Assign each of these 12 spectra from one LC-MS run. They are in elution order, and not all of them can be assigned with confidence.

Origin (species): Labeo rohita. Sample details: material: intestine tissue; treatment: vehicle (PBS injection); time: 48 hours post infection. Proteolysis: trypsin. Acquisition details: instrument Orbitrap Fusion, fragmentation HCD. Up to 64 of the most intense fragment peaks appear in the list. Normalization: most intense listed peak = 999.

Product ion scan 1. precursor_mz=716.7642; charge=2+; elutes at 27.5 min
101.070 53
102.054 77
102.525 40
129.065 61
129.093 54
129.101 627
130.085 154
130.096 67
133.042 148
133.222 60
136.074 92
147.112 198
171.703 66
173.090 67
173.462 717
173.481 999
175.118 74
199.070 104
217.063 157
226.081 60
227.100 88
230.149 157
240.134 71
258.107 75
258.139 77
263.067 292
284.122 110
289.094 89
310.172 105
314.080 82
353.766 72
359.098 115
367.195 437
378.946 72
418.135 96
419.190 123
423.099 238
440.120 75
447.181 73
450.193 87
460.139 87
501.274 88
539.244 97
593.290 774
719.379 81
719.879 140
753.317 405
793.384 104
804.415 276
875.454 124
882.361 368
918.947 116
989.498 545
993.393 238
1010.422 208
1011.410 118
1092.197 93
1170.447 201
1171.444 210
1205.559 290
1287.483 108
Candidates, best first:
  M[+15.9949]DC[+57.0215]QEC[+57.0215]PEGYK (0.99)
Assignments: 593.290 [y5] | 129.101 [y1-H2O] | 367.195 [y3] | 753.317 [y6] | 882.361 [y7] | 263.067 [b2] | 993.393 [y8-NH3] | 423.099 [b3] | 1171.444 [y9 iso1] | 1010.422 [y8] | 1170.447 [y9] | 147.112 [y1] | 130.085 [y1-NH3] | 133.042 [C(cam) immonium] | 359.098 [b3-CH4SO] | 284.122 [int. PEG] | 310.172 [y2] | 199.070 [b2-CH4SO] | 418.135 [int. C[+57.0215]QE] | 136.074 [Y immonium] | 102.054 [E immonium] | 447.181 [int. PEGY] | 101.070 [Q immonium]

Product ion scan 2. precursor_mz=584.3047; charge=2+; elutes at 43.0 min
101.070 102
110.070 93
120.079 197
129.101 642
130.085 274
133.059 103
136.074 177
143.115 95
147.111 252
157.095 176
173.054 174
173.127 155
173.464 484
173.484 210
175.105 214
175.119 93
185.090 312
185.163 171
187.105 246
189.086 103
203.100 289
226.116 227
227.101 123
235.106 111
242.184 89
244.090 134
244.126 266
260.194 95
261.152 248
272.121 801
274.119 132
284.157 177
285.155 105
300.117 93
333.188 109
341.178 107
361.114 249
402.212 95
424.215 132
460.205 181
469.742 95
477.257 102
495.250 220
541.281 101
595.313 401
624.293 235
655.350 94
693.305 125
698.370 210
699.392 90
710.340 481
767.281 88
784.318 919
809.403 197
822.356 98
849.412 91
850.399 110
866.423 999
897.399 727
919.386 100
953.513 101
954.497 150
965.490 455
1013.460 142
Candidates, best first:
  TTVGVDGTVYR (0.99)
Assignments: 866.423 [y8] | 710.340 [y6] | 965.490 [y9] | 595.313 [y5] | 185.090 [b2-H2O] | 203.100 [b2] | 175.105 [a2] | 809.403 [y7] | 136.074 [Y immonium] | 284.157 [b3-H2O] | 693.305 [y6-NH3] | 341.178 [b4-H2O] | 175.119 [y1] | 849.412 [y8-NH3]
Probable second peptide in the scan: DGVIC[+57.0215]EAYNK [z=2] - 147.111 [y1] | 173.054 [b2] | 261.152 [y2] | 272.121 [b3] | 424.215 [y3] | 495.250 [y4] | 624.293 [y5] | 784.318 [y6] | 897.399 [y7]

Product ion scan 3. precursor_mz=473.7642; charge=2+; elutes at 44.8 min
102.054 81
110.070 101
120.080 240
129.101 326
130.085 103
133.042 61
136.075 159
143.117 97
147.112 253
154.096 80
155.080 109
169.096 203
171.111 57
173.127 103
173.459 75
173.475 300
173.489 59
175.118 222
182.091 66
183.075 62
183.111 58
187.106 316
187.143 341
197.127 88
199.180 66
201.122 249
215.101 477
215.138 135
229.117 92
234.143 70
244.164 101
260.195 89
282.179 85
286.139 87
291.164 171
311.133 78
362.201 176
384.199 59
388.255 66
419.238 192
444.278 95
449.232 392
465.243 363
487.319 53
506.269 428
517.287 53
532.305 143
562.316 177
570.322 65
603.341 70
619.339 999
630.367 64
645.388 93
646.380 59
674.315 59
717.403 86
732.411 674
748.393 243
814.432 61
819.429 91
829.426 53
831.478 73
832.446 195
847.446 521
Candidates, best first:
  VDLGLSAGSK (0.99)
Taxon: Labeo rohita
Assignments: 619.339 [y7] | 847.446 [y9] | 215.101 [b2] | 449.232 [y5] | 465.243 [precursor-NH3++] | 129.101 [y1-H2O] | 187.106 [a2] | 147.112 [y1] | 201.122 [int. LS] | 562.316 [y6] | 362.201 [y4] | 291.164 [y3] | 173.127 [int. LS-CO] | 130.085 [y1-NH3] | 143.117 [int. LG-CO] | 229.117 [int. DL] | 286.139 [int. DLG] | 234.143 [y2] | 183.111 [int. LS-H2O] | 171.111 [int. LG]

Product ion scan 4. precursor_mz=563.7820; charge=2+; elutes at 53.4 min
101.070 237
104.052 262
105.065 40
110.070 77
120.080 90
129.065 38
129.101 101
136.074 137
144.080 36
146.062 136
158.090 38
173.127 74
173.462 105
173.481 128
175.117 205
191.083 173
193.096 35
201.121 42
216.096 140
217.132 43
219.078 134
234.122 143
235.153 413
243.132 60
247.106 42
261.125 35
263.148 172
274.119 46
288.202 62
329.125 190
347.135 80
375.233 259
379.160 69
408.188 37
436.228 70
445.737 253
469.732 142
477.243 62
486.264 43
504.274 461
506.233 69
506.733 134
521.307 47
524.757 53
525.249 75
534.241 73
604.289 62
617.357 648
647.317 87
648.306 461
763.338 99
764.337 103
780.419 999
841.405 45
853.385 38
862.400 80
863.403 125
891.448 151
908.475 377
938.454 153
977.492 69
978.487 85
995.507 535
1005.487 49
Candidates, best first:
  MSQYLESLR (0.99)
Taxon: Labeo rohita
Assignments: 780.419 [y6] | 617.357 [y5] | 995.507 [y8] | 504.274 [y4] | 908.475 [y7] | 104.052 [M immonium] | 375.233 [y3] | 445.737 [y7-H2O++] | 101.070 [Q immonium] | 175.117 [y1] | 329.125 [b3-H2O] | 191.083 [a2] | 891.448 [y7-NH3] | 216.096 [int. SQ] | 136.074 [Y immonium] | 219.078 [b2] | 978.487 [y8-NH3] | 347.135 [b3] | 173.127 [int. SL-CO] | 379.160 [int. SQY] | 977.492 [y8-H2O] | 288.202 [y2] | 243.132 [int. LE] | 486.264 [y4-H2O] | 201.121 [int. SL] | 158.090 [y1-NH3]

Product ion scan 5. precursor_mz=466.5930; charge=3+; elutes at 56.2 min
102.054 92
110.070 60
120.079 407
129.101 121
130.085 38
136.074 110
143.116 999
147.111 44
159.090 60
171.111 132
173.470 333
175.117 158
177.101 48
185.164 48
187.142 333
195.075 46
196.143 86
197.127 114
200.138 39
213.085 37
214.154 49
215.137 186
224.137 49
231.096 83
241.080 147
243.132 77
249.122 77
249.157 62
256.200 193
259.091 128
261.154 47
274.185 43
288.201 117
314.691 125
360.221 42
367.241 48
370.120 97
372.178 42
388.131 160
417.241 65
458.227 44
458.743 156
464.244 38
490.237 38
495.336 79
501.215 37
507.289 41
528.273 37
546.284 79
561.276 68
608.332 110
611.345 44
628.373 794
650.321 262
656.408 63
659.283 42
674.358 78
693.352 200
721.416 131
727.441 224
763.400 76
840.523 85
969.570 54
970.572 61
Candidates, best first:
  GIEEEIVPLRKD (0.90)
Taxon: Labeo rohita
Assignments: 143.116 [a2] | 628.373 [y5] | 727.441 [y6] | 388.131 [int. EEE] | 171.111 [b2] | 314.691 [y5++] | 370.120 [int. EEE-H2O] | 102.054 [E immonium] | 840.523 [y7] | 495.336 [int. PLRK] | 970.572 [y8 iso1] | 969.570 [y8] | 367.241 [int. PLR] | 611.345 [y5-NH3] | 501.215 [int. IEEE]

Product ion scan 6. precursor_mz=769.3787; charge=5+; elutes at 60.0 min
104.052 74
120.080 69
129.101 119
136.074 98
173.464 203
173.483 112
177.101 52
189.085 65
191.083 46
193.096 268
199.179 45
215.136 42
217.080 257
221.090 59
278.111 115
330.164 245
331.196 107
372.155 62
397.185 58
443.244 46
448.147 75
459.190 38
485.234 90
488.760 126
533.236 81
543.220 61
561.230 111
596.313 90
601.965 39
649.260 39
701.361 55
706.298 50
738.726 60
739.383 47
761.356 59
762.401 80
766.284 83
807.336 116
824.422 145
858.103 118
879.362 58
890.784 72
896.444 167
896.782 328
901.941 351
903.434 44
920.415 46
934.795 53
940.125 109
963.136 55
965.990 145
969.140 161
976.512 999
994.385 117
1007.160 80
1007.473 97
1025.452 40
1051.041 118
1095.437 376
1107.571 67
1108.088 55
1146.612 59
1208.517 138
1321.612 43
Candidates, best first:
  GYGFGGGAGTLSMDTGEALGIKPAGQTSHRPTNNPNPSK (0.90)
Assignments: 901.941 [y17++] | 896.782 [y26+++ iso1] | 193.096 [a2] | 896.444 [y26+++] | 969.140 [y28+++] | 824.422 [y24+++] | 965.990 [y18++] | 129.101 [y1-H2O] | 858.103 [y25+++] | 1051.041 [y20++] | 807.336 [b10-H2O] | 278.111 [b3] | 940.125 [y27+++] | 331.196 [y3] | 136.074 [Y immonium] | 762.401 [y22+++] | 104.052 [M immonium] | 120.080 [F immonium] | 1107.571 [y21++] | 738.726 [y21+++] | 221.090 [b2] | 706.298 [b9-H2O] | 920.415 [b11-H2O] | 1025.452 [b12] | 649.260 [b8-H2O]

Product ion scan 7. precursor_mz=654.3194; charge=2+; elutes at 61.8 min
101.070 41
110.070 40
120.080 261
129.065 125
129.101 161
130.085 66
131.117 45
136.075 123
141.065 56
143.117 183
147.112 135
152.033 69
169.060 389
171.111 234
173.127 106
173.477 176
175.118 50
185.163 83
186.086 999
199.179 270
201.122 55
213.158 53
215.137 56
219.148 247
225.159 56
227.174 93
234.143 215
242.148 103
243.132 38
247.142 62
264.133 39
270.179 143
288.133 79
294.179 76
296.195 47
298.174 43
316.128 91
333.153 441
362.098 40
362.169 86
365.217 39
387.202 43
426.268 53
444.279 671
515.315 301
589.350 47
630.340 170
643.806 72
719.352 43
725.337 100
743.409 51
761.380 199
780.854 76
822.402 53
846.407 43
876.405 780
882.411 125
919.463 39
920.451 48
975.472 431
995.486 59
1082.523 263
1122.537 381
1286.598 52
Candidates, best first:
  GQFVDMDAPLSK (0.50)
  GQFVDMDAPISK (0.50)
The sequence fits with Ile and with Leu.
Assignments (best match): 186.086 [b2] | 876.405 [y8] | 444.279 [y4] | 333.153 [b3] | 975.472 [y9] | 169.060 [b2-NH3] | 1122.537 [y10] | 515.315 [y5] | 120.080 [F immonium] | 219.148 [int. FV-CO] | 234.143 [y2] | 761.380 [y7] | 630.340 [y6] | 129.101 [y1-H2O] | 147.112 [y1] | 173.127 [int. LS-CO] | 316.128 [b3-NH3] | 362.169 [int. FVD] | 130.085 [y1-NH3] | 247.142 [int. FV] | 201.122 [int. LS] | 426.268 [y4-H2O] | 298.174 [int. PLS] | 101.070 [Q immonium] | 362.098 [int. DMD]

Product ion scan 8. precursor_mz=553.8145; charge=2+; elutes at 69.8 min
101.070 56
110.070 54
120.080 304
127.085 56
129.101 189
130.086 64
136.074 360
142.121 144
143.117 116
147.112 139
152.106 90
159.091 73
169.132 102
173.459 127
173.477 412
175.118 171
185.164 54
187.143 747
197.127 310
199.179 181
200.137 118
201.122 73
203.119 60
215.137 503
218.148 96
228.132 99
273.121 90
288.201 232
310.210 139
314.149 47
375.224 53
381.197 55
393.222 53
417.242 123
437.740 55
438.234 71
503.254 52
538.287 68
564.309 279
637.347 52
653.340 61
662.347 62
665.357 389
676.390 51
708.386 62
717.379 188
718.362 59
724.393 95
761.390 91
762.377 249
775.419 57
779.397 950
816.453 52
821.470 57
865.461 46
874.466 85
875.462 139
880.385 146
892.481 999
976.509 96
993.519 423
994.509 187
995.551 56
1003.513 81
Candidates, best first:
  LTLNTFELR (0.99)
Taxon: Labeo rohita
Assignments: 892.481 [y7] | 779.397 [y6] | 187.143 [a2] | 215.137 [b2] | 665.357 [y5] | 197.127 [b2-H2O] | 120.080 [F immonium] | 564.309 [y4] | 762.377 [y6-NH3] | 288.201 [y2] | 175.118 [y1] | 875.462 [y7-NH3] | 310.210 [b3-H2O] | 417.242 [y3] | 200.137 [int. LN-CO] | 228.132 [int. LN] | 976.509 [y8-NH3] | 761.390 [y6-H2O] | 874.466 [y7-H2O] | 438.234 [y7-NH3++] | 437.740 [y7-H2O++] | 381.197 [y6-H2O++]

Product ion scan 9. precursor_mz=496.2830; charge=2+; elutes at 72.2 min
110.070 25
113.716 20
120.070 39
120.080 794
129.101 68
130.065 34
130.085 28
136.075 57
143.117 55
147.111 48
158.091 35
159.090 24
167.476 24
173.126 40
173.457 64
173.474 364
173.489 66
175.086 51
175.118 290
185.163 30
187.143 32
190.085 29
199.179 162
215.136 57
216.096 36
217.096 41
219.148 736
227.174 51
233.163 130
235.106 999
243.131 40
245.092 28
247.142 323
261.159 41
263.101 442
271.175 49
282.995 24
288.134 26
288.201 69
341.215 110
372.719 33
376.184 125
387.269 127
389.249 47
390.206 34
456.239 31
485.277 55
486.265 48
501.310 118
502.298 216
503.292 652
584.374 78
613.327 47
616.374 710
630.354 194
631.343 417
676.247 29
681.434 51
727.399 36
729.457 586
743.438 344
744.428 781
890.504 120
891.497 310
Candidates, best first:
  DFLINTIR (0.99)
Taxon: Labeo rohita
Assignments: 235.106 [a2] | 120.080 [F immonium] | 616.374 [y5] | 503.292 [y4] | 729.457 [y6] | 263.101 [b2] | 175.118 [y1] | 199.179 [int. LI-CO] | 233.163 [int. FL-CO] | 376.184 [b3] | 341.215 [int. LIN] | 288.201 [y2] | 215.136 [int. TI] | 485.277 [y4-H2O] | 227.174 [int. LI] | 271.175 [y2-NH3] | 486.265 [y4-NH3] | 389.249 [y3] | 261.159 [int. FL] | 216.096 [int. NT] | 158.091 [y1-NH3] | 187.143 [int. TI-CO] | 245.092 [b2-H2O]
Probable second peptide in the scan: VFLENVIR [z=2] - 247.142 [b2] | 387.269 [y3] | 501.310 [y4] | 630.354 [y5] | 743.438 [y6] | 890.504 [y7]

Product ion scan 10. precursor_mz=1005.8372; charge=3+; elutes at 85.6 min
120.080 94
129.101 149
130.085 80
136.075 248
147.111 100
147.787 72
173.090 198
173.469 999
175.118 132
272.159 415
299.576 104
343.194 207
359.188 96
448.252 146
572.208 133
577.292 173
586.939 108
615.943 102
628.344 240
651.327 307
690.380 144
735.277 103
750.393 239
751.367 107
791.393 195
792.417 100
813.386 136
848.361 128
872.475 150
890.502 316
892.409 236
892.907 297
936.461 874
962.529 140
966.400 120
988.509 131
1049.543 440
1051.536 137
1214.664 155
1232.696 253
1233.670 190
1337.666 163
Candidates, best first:
  TAVAPPPGVEISLPEGC[+57.0215]QYLGEVSQSTTK (0.90)
Taxon: Labeo rohita
Assignments: 936.461 [y9] | 1049.543 [y10] | 272.159 [b3] | 651.327 [y6] | 892.907 [y16++ iso1] | 1232.696 [b13] | 136.075 [Y immonium] | 750.393 [y7] | 892.409 [y16++] | 343.194 [b4] | 173.090 [b2] | 577.292 [int. PPPGVE] | 1214.664 [b13-H2O] | 129.101 [y1-H2O] | 448.252 [int. PPPGV] | 572.208 [int. PEGC[+57.0215]Q] | 735.277 [int. PEGC[+57.0215]QY] | 147.111 [y1] | 130.085 [y1-NH3]

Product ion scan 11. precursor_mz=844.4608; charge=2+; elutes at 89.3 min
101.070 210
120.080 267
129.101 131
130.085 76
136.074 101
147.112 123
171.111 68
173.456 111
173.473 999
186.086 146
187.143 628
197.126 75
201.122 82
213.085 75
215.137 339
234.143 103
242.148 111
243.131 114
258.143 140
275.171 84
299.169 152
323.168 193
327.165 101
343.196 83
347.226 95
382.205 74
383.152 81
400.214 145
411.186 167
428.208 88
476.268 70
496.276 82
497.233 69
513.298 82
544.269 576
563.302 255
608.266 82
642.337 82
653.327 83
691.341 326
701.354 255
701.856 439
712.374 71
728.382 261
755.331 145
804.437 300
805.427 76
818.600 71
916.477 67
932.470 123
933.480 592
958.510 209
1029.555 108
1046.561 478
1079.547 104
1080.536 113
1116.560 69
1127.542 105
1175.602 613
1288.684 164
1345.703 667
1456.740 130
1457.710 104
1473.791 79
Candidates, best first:
  TLQGLEIELQSELSK (0.99)
Assignments: 1345.703 [y12] | 187.143 [a2] | 1175.602 [y10] | 933.480 [y8] | 1046.561 [y9] | 215.137 [b2] | 804.437 [y7] | 728.382 [y13-H2O++] | 563.302 [y5] | 101.070 [Q immonium] | 1288.684 [y11] | 299.169 [int. LQG] | 186.086 [int. QG] | 400.214 [b4] | 129.101 [y1-H2O] | 1456.740 [y13-NH3] | 147.112 [y1] | 243.131 [int. LE] | 242.148 [int. LQ] | 234.143 [y2] | 347.226 [y3] | 428.208 [int. QGLE] | 343.196 [b3] | 642.337 [b6] | 513.298 [b5] | 201.122 [int. LS] | 496.276 [b5-NH3] | 130.085 [y1-NH3] | 197.126 [b2-H2O] | 382.205 [b4-H2O] | 476.268 [y4] | 171.111 [int. GL]

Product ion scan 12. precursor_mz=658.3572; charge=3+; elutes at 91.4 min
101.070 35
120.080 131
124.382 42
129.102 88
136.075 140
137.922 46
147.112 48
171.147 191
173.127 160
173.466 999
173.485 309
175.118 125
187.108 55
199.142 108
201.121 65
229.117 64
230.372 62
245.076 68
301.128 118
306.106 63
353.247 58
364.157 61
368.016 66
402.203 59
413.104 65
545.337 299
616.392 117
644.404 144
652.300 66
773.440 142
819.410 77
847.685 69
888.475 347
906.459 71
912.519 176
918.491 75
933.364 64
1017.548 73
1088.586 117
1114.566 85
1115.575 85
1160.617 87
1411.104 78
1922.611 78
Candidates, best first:
  VVSNDISVASIDEVSAVLR (0.90)
Assignments: 888.475 [y8] | 545.337 [y5] | 171.147 [a2] | 644.404 [y6] | 773.440 [y7] | 175.118 [y1] | 1088.586 [y10] | 199.142 [b2]